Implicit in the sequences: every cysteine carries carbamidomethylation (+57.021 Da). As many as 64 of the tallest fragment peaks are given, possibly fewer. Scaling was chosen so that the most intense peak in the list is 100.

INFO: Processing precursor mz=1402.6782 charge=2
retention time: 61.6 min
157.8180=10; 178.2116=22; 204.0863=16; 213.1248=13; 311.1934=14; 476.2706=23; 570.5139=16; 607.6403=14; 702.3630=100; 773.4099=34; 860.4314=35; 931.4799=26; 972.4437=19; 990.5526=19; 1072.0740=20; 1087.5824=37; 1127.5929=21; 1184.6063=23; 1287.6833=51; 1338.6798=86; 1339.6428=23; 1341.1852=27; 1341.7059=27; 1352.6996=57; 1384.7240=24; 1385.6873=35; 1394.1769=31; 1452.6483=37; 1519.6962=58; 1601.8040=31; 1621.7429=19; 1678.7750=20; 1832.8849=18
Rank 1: SEEETSPLVTHQNPAGPVASAPELESK
Probability: 90%
Competing matches: none
Elemental formula: C119H190N32O46; Error: -3.3 ppm; Explained intensity: 42%; Backbone bonds with an ion: 9 of 26; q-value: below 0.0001; Neutral mass: 2803.342 Da; Residues the ladder does not order: S1-V9, T10-N13, P14-A15, P17-V18, P22-E23, L24-K27
Ion assignments: 702.3630 [y6] | 1352.6996 [y14] | 1452.6483 [b13] | 860.4314 [y8] | 773.4099 [y7] | 1394.1769 [prec-NH3++] | 931.4799 [y9] | 1184.6063 [y12] | 476.2706 [y4] | 1127.5929 [y11] | 972.4437 [b9] | 1832.8849 [y18]

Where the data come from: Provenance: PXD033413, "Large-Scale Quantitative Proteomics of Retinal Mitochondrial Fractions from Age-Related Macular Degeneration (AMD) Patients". Species sampled: Homo sapiens. Sample details: material: retinal pigment epithelium, organelle-enriched fraction; clinical group: early AMD (Minnesota Grading System stage 2). Protease used: trypsin. The instrument was Orbitrap Fusion Lumos.